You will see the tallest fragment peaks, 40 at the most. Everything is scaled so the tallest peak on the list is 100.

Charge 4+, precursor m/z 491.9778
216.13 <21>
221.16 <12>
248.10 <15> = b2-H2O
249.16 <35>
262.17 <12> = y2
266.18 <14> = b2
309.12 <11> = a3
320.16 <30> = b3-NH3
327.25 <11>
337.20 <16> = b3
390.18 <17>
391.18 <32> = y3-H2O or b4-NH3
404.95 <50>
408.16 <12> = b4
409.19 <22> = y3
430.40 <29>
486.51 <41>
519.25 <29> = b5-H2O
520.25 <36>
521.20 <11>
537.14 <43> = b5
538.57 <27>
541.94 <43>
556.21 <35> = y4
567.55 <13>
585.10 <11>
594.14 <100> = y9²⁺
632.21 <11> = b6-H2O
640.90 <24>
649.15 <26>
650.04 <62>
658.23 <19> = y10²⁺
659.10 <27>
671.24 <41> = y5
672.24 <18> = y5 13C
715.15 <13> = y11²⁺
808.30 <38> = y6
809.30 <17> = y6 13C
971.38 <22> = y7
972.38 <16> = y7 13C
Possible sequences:
1. QHAAELESQYHDFFSR 0.99
Calculated mass: 1963.8813 Da
Matched intensity: 53%
Backbone bonds with an ion: 12 of 15
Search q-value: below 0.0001
From protein: Uncharacterized protein YisT (yisT, O07939)
Measured neutral mass: 1963.882 Da

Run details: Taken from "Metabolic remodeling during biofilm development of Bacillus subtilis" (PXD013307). Sample from Bacillus subtilis subsp. subtilis NCIB 3610 = ATCC 6051 = DSM 10. Sample conditions: strain: NCIB 3610; material: pellicle biofilm cells; time: 32 h. Cleaved with trypsin. Tandem mass spectra were obtained by HCD. MS2 resolution: low (0.5 m/z tolerance).